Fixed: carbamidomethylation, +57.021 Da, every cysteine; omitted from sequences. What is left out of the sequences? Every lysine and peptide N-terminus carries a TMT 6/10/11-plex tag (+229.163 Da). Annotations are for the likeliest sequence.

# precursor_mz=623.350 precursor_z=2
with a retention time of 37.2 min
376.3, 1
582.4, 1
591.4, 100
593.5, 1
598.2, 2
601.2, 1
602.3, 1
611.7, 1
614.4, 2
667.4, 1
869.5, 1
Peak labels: 614.4 (parent-H2O++) | 376.3 (y1+)
Possible peptides: {"FSATSM(ox)K": 0.90}
Chemical formula: C49[13C]8H94N10[15N]2O16S | Monoisotopic mass: 1244.6841 Da | Backbone bonds with an ion: 1 of 6 | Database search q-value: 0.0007 | Order taken from the database: F1-M6

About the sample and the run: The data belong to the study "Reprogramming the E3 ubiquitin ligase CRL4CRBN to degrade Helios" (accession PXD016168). The material is from Homo sapiens. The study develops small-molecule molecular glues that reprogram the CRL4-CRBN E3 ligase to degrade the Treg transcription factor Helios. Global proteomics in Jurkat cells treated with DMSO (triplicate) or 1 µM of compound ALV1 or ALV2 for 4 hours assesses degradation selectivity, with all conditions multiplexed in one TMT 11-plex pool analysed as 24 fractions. The sample: run type: fraction series; strain: Jurkat; material: cells; health: T-cell acute lymphoblastic leukemia cell line; time: 4 hours; tmt channels: vehicle (DMSO) x3, ALV1 1 µM, ALV2 1 µM; fraction: 24. The proteins underwent trypsin digestion. Instrument: Orbitrap Fusion Lumos (fragmentation by CID). Fragments were measured at unit resolution, so match them within 0.5 m/z.